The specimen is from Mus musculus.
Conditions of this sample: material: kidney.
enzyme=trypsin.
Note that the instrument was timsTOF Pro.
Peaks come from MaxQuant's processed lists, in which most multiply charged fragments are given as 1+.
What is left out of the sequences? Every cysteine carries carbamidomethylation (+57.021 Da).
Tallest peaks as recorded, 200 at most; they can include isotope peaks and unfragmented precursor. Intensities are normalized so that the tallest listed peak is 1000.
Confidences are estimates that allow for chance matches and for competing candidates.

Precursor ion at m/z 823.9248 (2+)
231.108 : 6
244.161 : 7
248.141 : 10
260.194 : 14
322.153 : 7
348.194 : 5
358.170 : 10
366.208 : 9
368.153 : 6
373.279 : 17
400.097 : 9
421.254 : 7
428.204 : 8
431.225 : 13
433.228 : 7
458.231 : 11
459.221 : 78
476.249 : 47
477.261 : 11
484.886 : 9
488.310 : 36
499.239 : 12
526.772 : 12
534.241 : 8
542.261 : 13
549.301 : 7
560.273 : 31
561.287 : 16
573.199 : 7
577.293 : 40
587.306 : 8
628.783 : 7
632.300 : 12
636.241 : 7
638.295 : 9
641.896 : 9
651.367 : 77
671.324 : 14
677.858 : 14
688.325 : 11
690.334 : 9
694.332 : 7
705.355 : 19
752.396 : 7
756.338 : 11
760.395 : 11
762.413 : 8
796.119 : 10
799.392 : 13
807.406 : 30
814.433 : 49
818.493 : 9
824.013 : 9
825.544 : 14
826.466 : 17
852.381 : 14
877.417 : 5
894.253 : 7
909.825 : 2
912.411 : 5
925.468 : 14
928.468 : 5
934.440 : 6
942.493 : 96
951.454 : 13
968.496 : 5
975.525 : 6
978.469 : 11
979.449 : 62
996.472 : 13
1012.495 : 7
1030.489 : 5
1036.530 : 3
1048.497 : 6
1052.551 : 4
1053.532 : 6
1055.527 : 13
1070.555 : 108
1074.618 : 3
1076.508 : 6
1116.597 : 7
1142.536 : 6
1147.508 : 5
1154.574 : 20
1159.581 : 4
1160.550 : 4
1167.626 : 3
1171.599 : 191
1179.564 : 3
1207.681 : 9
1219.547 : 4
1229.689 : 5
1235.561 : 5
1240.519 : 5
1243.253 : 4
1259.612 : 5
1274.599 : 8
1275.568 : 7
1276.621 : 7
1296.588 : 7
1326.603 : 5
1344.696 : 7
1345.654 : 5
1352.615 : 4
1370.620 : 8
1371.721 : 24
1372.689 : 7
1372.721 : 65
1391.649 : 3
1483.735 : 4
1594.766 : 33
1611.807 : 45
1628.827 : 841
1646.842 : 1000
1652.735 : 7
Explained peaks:
y2: 260.19
y3: 373.28
y4: 488.31
y5: 651.37
y6: 814.43
y7: 942.49
y8: 1070.56
y9: 1171.60
y10: 1371.72
b3: 476.25
b4: 577.29
b5: 705.36
b7: 996.47
b10^2: 694.33
y7-NH3: 925.47
y8-H2O: 1052.55
y8-NH3: 1053.53
y8-H2O^2: 526.77
y9-NH3: 1154.57
y10-NH3^2: 677.86
b3-H2O: 458.23
b3-NH3: 459.22
b4-NH3: 560.27
b5-NH3: 688.33
b7-H2O: 978.47
b7-NH3: 979.45
b9-H2O^2: 628.78
b10-NH3: 1370.62
b11-NH3: 1483.74
a2: 248.14
a4: 549.30
parent: 1646.84
int TQQ: 358.17
Sequence: QFK[Lactyl]TQQYYDILK, 90%
Modified residues: lactylation on K3
Theoretical neutral mass: 1645.8352 Da
Error: -0.1 ppm
Matched intensity: 56%
Backbone bonds with an ion: 9 of 11
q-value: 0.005
Protein's organism: Mus musculus
Residues whose order the peaks leave open: Q1-F2, L11-K12